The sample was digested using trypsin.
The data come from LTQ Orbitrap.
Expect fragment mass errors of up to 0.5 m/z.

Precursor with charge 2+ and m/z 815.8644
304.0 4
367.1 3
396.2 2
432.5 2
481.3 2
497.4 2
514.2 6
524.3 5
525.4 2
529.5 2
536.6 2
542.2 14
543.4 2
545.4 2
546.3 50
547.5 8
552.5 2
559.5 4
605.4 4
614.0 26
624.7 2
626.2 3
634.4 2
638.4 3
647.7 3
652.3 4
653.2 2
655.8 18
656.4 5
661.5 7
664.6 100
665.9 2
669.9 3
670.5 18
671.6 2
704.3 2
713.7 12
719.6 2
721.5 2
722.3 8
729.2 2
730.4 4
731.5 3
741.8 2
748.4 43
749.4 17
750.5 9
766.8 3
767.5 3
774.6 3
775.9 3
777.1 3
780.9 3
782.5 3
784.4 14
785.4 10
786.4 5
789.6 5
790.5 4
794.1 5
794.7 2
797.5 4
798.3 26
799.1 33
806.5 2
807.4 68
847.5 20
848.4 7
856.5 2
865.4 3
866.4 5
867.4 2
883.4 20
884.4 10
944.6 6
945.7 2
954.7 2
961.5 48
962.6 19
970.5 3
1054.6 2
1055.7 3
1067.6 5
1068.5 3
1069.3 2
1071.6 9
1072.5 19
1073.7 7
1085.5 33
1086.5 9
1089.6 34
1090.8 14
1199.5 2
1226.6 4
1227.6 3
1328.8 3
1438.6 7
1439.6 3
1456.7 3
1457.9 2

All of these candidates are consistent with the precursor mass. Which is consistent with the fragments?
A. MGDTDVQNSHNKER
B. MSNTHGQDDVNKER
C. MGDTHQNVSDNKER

Answer: C
Number of matched b and y ions: 14 for A, 10 for B and 25 for C.

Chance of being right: 99%
Explained peaks:
m/z 432.5: y3
m/z 546.3: y4
m/z 661.5: y5
m/z 748.4: y6
m/z 847.5: y7
m/z 961.5: y8
m/z 1089.6: y9
m/z 545.4: y9^2
m/z 1226.6: y10
m/z 614.0: y10^2
m/z 722.3: y12^2
m/z 542.2: b5
m/z 670.5: b6
m/z 784.4: b7
m/z 883.4: b8
m/z 970.5: b9
m/z 1085.5: b10
m/z 1199.5: b11
m/z 1456.7: b13
m/z 730.4: y6-H2O
m/z 944.6: y8-NH3
m/z 1071.6: y9-H2O
m/z 1072.5: y9-NH3
m/z 524.3: b5-H2O
m/z 652.3: b6-H2O
m/z 865.4: b8-H2O
m/z 866.4: b8-NH3
m/z 1438.6: b13-H2O
m/z 514.2: a5
m/z 664.6: y11^2 or b12^2
m/z 525.4: b5-H2O iso1
m/z 547.5: y4 iso1
m/z 653.2: b6-H2O iso1
m/z 671.6: b6 iso1
m/z 749.4: y6 iso1
m/z 848.4: y7 iso1
m/z 867.4: b8-NH3 iso1
m/z 884.4: b8 iso1
m/z 945.7: y8-NH3 iso1
m/z 962.6: y8 iso1
m/z 1073.7: y9-NH3 iso1
m/z 1086.5: b10 iso1
m/z 1227.6: y10 iso1
m/z 1457.9: b13 iso1